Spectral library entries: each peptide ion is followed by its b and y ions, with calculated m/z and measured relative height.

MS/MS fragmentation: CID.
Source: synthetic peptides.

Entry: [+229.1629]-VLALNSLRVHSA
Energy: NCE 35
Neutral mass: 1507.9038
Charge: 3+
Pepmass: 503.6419
177.087;70 "y2"
314.146;40 "y3"
385.219;30 "y7++"
413.214;30 "y4"
442.323;70 "b2"
513.360;210 "b3"
534.301;10 "y10++"
548.856;140 "b8++"
569.315;40 "y5"
590.844;20 "y11++"
598.390;430 "b9++"
626.444;110 "b4"
666.919;1000 "b10++"
682.399;50 "y6"
710.435;20 "b11++"
740.487;40 "b5"
769.432;60 "y7"
827.519;10 "b6"
883.474;60 "y8"
END

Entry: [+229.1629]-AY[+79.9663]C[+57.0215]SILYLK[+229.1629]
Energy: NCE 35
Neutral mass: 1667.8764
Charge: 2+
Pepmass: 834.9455
301.207;70 "b1"
376.276;900 "y1"
439.799;20 "y5++"
489.360;660 "y2"
544.237;150 "b2"
652.423;1000 "y3"
704.268;110 "b3"
765.507;730 "y4"
791.300;80 "b4"
878.591;170 "y5"
904.384;260 "b5"
965.623;210 "y6"
1017.468;890 "b6"
1125.654;170 "y7"
1180.531;680 "b7"
1293.615;540 "b8"
1368.684;110 "y8"
END

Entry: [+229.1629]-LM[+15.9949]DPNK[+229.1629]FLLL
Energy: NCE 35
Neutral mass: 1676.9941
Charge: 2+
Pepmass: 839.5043
343.254;90 "b1"
490.290;60 "b2"
587.339;70 "b6++"
594.863;80 "y8++"
605.317;550 "b3"
660.873;170 "b7++"
668.381;70 "y9++"
702.369;340 "b4"
717.415;570 "b8++"
773.957;1000 "b9++"
816.412;170 "b5"
862.596;30 "y5"
976.639;10 "y6"
1073.692;840 "y7"
1188.719;130 "y8"
1320.739;10 "b7"
1335.754;60 "y9"
END

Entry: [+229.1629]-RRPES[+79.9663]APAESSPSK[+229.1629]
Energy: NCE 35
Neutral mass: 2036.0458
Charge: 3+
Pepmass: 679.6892
384.738;20 "b4++"
560.361;30 "y3"
635.300;10 "y10++"
647.393;1000 "y4"
652.322;10 "b9++"
734.425;10 "y5"
END